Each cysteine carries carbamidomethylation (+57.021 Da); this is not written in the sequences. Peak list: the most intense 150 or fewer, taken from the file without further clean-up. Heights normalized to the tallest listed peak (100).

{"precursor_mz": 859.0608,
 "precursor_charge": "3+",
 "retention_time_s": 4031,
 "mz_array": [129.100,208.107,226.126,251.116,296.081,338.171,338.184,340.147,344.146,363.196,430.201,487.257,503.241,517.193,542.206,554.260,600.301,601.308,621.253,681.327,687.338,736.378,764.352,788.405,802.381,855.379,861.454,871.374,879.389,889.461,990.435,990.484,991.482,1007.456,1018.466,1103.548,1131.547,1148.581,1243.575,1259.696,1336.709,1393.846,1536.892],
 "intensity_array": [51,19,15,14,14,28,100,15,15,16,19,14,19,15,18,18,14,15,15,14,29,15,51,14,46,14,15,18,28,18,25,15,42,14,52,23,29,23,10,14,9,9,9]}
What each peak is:
338.184: y2
681.327: y5
687.338: b6
802.381: b7
1018.466: b9
1131.547: b10
871.374: b8-H2O
1103.548: a10
Interpretation: SDQSRLDSELKNM[+15.9949]QDMVEDYR (prob. 55%); else SDQSRLDSELKNMQDM[+15.9949]VEDYR (prob. 30%)
Too few site-determining ions to place the modification firmly.
Protein: Keratin, type II cytoskeletal 1 (KRT1, P04264)
Residues: 247-267
Protein's organism: Homo sapiens
Neutral mass: 2574.161 Da

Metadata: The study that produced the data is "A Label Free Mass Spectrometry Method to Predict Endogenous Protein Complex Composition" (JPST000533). Species of origin: Arabidopsis thaliana. Proteins were subjected to digestion with trypsin.